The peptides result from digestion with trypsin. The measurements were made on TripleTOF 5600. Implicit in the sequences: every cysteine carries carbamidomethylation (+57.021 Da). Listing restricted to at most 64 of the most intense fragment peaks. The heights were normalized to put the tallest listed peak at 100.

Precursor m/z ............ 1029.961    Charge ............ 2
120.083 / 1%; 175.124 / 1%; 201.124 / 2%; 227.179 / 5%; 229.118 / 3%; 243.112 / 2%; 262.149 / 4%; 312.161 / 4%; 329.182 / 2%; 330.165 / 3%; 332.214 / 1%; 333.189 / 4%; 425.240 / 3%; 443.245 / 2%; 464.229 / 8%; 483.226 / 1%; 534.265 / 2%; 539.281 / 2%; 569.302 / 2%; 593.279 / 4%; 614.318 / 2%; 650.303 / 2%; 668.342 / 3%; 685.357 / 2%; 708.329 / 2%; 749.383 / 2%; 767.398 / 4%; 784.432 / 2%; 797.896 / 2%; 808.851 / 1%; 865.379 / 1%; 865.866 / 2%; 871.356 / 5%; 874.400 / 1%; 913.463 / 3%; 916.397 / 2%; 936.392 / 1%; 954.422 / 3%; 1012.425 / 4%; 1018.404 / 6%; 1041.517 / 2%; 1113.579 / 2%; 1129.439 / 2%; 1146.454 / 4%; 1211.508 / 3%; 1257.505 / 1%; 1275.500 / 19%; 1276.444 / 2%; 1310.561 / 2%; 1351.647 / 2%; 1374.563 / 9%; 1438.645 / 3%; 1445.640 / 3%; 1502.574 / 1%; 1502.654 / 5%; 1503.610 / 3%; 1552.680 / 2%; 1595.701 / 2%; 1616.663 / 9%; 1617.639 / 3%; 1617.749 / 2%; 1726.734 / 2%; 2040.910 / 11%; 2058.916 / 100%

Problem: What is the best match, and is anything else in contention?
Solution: DLTLNGAVEQM[+15.9949]YDEMASR 99%

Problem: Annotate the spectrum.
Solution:
  2058.916 precursor
  1275.500 y10
  1616.663 y14
  1374.563 y11
  464.229 y4
  1018.404 y8
  1502.654 y13
  871.356 y7
  1146.454 y9
  333.189 y3
  767.398 b8-NH3
  593.279 y5
  312.161 b3-H2O
  262.149 y2
  913.463 b9
  425.240 b4-H2O
  229.118 b2
  330.165 b3
  1211.508 y10-CH4SO
  1310.561 y11-CH4SO
  784.432 b8
  1595.701 b14
  329.182 TLN internal
  443.245 b4
  539.281 b5-H2O
  614.318 b6
  1041.517 b10
  685.357 b7
  1726.734 b15
  201.124 a2
  1129.439 y9-NH3
  1552.680 y14-CH4SO
  808.851 y14²⁺
  865.379 y15²⁺
  1257.505 y10-H2O

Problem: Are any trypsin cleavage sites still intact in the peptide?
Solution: Zero missed sites.

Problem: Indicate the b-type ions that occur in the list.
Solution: b2, b3, b4, b6, b7, b8, b9, b10, b14 and b15.

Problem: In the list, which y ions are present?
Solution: y2, y3, y4, y5, y7, y8, y9, y10, y11, y13, y14 and y15.